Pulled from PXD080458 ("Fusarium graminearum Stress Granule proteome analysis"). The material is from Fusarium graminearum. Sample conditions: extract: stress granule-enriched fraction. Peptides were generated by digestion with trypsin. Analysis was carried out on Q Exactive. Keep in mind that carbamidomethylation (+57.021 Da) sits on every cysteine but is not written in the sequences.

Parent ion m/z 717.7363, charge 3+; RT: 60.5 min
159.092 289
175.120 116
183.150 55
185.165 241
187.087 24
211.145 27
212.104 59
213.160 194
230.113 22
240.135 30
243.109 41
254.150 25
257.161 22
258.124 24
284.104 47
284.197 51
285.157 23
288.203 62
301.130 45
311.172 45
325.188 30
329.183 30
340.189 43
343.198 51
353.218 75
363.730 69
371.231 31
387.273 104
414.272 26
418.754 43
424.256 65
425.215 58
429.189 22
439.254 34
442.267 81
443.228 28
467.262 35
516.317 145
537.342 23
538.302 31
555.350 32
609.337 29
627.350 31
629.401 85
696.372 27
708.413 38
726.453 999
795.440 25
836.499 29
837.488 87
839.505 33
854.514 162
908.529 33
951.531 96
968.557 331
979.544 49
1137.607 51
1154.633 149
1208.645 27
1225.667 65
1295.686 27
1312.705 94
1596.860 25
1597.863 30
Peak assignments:
175.120 → y1 +R
288.203 → y2 +I
387.273 → y3 +V
516.317 → y4 +E
629.401 → y5 +I
726.453 → y6 +P
363.730 → y6²⁺
854.514 → y7 +Q
968.557 → y8 +N
1154.633 → y9 +W
1225.667 → y10 +A
1312.705 → y11 +S
1596.860 → y15
213.160 → b2 +VI
284.197 → b3 +A
371.231 → b4 +S
442.267 → b5 +A
555.350 → b6 +L
839.505 → b10
836.499 → y7-H2O
837.488 → y7-NH3
418.754 → y7-H2O²⁺
951.531 → y8-NH3
1137.607 → y9-NH3
1208.645 → y10-NH3
1295.686 → y11-NH3
353.218 → b4-H2O
424.256 → b5-H2O
537.342 → b6-H2O
708.413 → b9-H2O
908.529 → b11-H2O
185.165 → a2
414.272 → a5
183.150 → int. PI-CO
211.145 → int. PI
212.104 → int. ASA-H2O
230.113 → int. ASA
243.109 → int. NQ
258.124 → int. AW
285.157 → int. LGGG
301.130 → int. WN
329.183 → int. SALG
340.189 → int. PIE
343.198 → int. IASA
429.189 → int. WNQ
439.254 → int. PIEV
159.092 → imm. W
1597.863 → y15 isotope
Top candidate: VIASALGGGLSAWNQPIEVIR
ID confidence: near certain
Close rivals: n/a
Formula: C97H159N27O28
Intensity explained: 89%
Protein match: Uncharacterized protein (FUG_LOCUS580702, A0A2H3FWL2)
Position in protein: 222-242